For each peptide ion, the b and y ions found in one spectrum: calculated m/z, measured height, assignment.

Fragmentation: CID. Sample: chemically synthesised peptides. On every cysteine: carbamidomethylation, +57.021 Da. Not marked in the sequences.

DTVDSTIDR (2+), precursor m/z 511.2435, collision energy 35
175.119 3 y1
217.082 25 b2
290.146 13 y2
296.158 1 y5^2
316.150 9 b3
353.672 1 y6^2
403.206 35 y7^2
403.230 35 y3
431.177 18 b4
453.730 3 y8^2
504.278 16 y4
518.209 2 b5
591.310 33 y5
619.257 4 b6
706.337 100 y6
732.341 3 b7
805.405 59 y7
847.368 2 b8
906.453 1 y8

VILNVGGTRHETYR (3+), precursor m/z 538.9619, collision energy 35
175.119 1 y1
213.160 9 b2
220.119 1 y3^2
284.640 1 y4^2
326.244 2 b3
338.182 1 y2
353.169 1 y5^2
431.220 1 y6^2
439.230 3 y3
440.287 3 b4
455.777 1 b9^2
481.744 1 y7^2
510.254 5 y8^2
524.307 2 b10^2
539.355 1 b5
568.273 1 y4
588.299 7 y10^2
588.828 5 b11^2
596.377 1 b6
639.352 1 b12^2
645.321 19 y11^2
653.398 1 b7
701.863 100 y12^2
705.331 3 y5
720.883 1 b13^2
754.446 1 b8
758.405 10 y13^2
861.433 1 y6
910.547 1 b9
962.480 1 y7
1019.502 1 y8
1047.606 1 b10

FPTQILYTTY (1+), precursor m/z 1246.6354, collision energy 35
346.176 1 b3
384.177 1 y3
474.235 14 b4
547.240 1 y4
587.319 46 b5
660.324 2 y5
700.403 63 b6
773.408 4 y6
863.466 100 b7
901.467 9 y7
964.514 33 b8
1002.514 7 y8
1065.562 32 b9
1099.567 2 y9

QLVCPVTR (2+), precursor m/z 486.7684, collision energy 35
175.119 25 y1
242.150 77 b2
276.167 18 y2
316.663 17 y5^2
341.218 29 b3
366.197 23 y6^2
375.235 10 y3
422.739 21 y7^2
472.288 100 y4
501.249 6 b4
598.302 6 b5
632.318 39 y5
697.370 13 b6
731.387 88 y6
798.418 24 b7
844.471 25 y7

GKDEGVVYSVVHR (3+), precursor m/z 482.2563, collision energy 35
151.079 1 b3^2
156.593 3 y2^2
175.119 10 y1
186.124 14 b2
206.127 5 y3^2
215.600 1 b4^2
244.111 1 b5^2
255.661 8 y4^2
293.645 1 b6^2
299.177 14 y5^2
301.151 4 b3
312.178 25 y2
343.179 2 b7^2
380.709 38 y6^2
411.246 88 y3
424.711 3 b8^2
430.193 20 b4
430.243 20 y7^2
468.227 6 b9^2
487.215 1 b5
508.288 15 y9^2
510.315 36 y4
517.761 3 b10^2
567.295 1 b11^2
572.809 12 y10^2
586.283 32 b6
597.347 69 y5
630.323 100 y11^2
635.825 8 b12^2
685.352 50 b7
694.370 1 y12^2
760.410 36 y6
848.415 10 b8
859.478 9 y7
935.447 7 b9
958.547 1 y8
1015.568 1 y9
1034.515 5 b10
1133.584 1 b11

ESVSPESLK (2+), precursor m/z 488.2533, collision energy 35
147.113 1 y1
217.082 1 b2
260.197 2 y2
287.166 1 y5^2
316.150 1 b3
330.682 2 y6^2
347.229 6 y3
380.216 5 y7^2
403.182 1 b4
476.271 2 y4
500.235 1 b5
573.324 100 y5
629.278 1 b6
660.356 26 y6
716.310 1 b7
759.425 5 y7
829.394 1 b8
846.457 1 y8

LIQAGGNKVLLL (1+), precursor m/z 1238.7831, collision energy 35
355.234 1 b3
540.314 1 b6
585.433 2 y5
654.357 17 b7
782.452 8 b8
813.519 7 y8
881.520 58 b9
884.556 4 y9
994.604 50 b10
1012.615 4 y10
1107.688 100 b11
1125.699 8 y11

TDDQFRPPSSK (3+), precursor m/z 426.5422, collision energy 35
147.113 1 y1
161.092 1 y3^2
209.618 1 y4^2
217.082 17 b2
234.145 1 y2
258.145 4 y5^2
321.177 1 y3
332.109 4 b3
336.195 7 y6^2
382.172 5 b6^2
409.730 18 y7^2
418.230 4 y4
460.167 2 b4
473.759 16 y8^2
479.225 1 b8^2
515.282 9 y5
522.741 14 b9^2
531.272 100 y9^2
566.257 2 b10^2
588.786 67 y10^2
607.236 1 b5
671.383 1 y6
763.337 1 b6
818.452 1 y7
860.390 1 b7
946.510 1 y8
1044.474 1 b9

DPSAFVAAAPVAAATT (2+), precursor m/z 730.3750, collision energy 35
213.087 1 b2
221.113 3 y2
292.150 3 y3
300.119 1 b3
363.187 3 y4
371.156 6 b4
434.225 5 y5
518.225 22 b5
617.293 59 b6
630.346 54 y7
688.330 46 b7
701.383 46 y8
759.367 98 b8
772.420 12 y9
830.404 100 b9
843.457 25 y10
927.457 1 b10
942.525 8 y11
1026.526 15 b11
1089.594 4 y12
1097.563 10 b12
1160.631 1 y13
1168.600 20 b13
1239.637 25 b14
1340.684 1 b15

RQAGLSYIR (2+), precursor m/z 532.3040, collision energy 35
175.119 57 y1
207.116 1 b4^2
285.167 6 b2
288.203 7 y2
307.174 2 b6^2
326.195 1 y5^2
356.204 4 b3
388.706 4 b7^2
390.224 2 y7^2
413.226 6 b4
445.248 14 b8^2
451.266 8 y3
454.253 1 y8^2
526.310 12 b5
538.298 13 y4
613.342 41 b6
651.382 4 y5
708.404 24 y6
776.405 100 b7
779.441 61 y7
889.489 96 b8
907.500 88 y8

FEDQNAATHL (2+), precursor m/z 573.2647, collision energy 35
269.161 10 y2
277.118 44 b2
370.208 18 y3
377.696 1 y7^2
392.145 12 b3
435.209 4 y8^2
441.246 49 y4
499.731 18 y9^2
507.717 24 b9^2
512.283 21 y5
520.204 11 b4
626.326 28 y6
634.247 9 b5
705.284 15 b6
754.384 14 y7
776.321 5 b7
869.411 100 y8
877.369 4 b8
998.454 4 y9
1014.428 2 b9

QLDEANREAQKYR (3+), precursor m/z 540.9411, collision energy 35
175.119 2 y1
233.642 1 y3^2
242.150 3 b2
297.672 1 y4^2
333.190 10 y5^2
338.182 5 y2
357.177 1 b3
397.711 1 y6^2
414.204 1 b7^2
466.277 5 y3
475.762 5 y7^2
486.219 1 b4
514.244 2 b9^2
532.783 11 y8^2
557.257 1 b5
568.302 34 y9^2
578.273 1 b10^2
594.336 6 y4
632.823 29 y10^2
642.321 1 b11^2
665.373 4 y5
671.299 1 b6
690.337 100 y11^2
723.852 2 b12^2
746.879 8 y12^2
794.416 2 y6
827.401 1 b7
950.517 1 y7
956.443 1 b8
1027.480 1 b9
1155.539 1 b10

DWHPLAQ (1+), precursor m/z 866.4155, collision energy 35
302.114 1 b2
331.198 2 y3
428.250 38 y4
439.172 66 b3
536.225 3 b4
565.309 24 y5
649.309 23 b5
720.346 100 b6
751.389 44 y6

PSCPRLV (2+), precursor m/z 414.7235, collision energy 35
118.086 1 y1
185.092 23 b2
231.170 2 y2
242.666 1 y4^2
299.642 11 b5^2
322.681 14 y5^2
345.123 13 b3
356.184 16 b6^2
366.197 2 y6^2
387.271 2 y3
442.175 1 b4
484.324 100 y4
598.277 2 b5
644.355 86 y5
711.361 2 b6
731.387 56 y6